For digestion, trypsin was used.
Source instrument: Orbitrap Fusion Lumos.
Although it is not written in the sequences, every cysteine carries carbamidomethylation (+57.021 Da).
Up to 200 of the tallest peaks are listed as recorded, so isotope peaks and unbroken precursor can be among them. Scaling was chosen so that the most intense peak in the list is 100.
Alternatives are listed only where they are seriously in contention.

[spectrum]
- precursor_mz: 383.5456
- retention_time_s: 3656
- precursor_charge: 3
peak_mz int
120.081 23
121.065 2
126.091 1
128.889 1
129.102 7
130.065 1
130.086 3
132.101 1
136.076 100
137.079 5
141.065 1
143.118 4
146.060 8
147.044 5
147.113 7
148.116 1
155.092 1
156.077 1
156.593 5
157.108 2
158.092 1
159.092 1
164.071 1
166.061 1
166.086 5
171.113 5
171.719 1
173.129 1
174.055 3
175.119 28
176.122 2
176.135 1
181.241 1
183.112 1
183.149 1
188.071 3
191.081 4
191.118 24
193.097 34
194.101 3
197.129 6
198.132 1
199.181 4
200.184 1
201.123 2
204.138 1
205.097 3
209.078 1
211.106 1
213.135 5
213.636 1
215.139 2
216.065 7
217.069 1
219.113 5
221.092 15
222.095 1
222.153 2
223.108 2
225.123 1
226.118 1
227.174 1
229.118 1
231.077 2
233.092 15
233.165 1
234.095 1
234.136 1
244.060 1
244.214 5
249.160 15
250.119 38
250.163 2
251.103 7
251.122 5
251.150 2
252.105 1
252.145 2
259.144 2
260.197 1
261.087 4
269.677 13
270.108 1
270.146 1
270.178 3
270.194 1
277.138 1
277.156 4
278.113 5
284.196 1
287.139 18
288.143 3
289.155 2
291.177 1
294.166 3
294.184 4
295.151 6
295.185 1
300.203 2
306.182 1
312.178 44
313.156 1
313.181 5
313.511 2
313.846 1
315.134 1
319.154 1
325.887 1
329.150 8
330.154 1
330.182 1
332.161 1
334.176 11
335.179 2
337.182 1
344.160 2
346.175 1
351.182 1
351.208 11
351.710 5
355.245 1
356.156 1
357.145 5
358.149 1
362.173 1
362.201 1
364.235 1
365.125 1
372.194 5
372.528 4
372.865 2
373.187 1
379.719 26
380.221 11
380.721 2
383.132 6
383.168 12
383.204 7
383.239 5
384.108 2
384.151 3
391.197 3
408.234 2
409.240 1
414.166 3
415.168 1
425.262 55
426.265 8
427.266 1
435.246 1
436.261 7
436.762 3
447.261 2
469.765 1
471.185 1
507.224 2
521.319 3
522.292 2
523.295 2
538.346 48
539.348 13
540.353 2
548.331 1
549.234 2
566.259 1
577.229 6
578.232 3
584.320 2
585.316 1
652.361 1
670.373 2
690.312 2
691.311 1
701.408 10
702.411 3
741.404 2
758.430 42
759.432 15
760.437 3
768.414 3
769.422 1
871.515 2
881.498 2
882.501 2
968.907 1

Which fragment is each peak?
ion	m/z
y1 +R	175.12
y2 +H	312.18
y2²⁺	156.59
y3 +I	425.26
y3²⁺	213.14
y4 +L	538.35
y4²⁺	269.68
y5 +Y	701.41
y5²⁺	351.21
y6 +G	758.43
y6²⁺	379.72
y7 +L	871.52
y7²⁺	436.26
y7³⁺	291.18
b2 +NY	278.11
b3 +L	391.20
y1-H2O	157.11
y1-NH3	158.09
y2-H2O	294.17
y2-NH3	295.15
y3-NH3	408.23
y4-NH3	521.32
y6-NH3	741.40
b2-NH3	261.09
b3-H2O	373.19
a2	250.12
int LG-CO	143.12
int LG	171.11
int GY-CO	193.10
int LI-CO	199.18
int GY	221.09
int LI	227.17
int YL-CO	249.16
int IH	251.15
int YL	277.16
int YLG	334.18
int LIH	364.24
int LGYL	447.26
Y immonium	136.08
Y immonium+i	137.08
y1+i	176.12
int GY-CO+i	194.10
int LI-CO+i	200.18
y3²⁺+i	213.64
int GY+i	222.10
int YL-CO+i	250.16
a2+i	251.12
y4²⁺+i	270.18
y2+i	313.18
int YLG+i	335.18
y5²⁺+i	351.71
y6²⁺+i	380.22
y6²⁺+2i	380.72
y3-NH3+i	409.24
y3+i	426.27
y3+2i	427.27
y7²⁺+i	436.76
y4+i	539.35
y4+2i	540.35
y5+i	702.41
y6+i	759.43
y6+2i	760.44

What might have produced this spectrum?
- NYLGYLIHR: 99%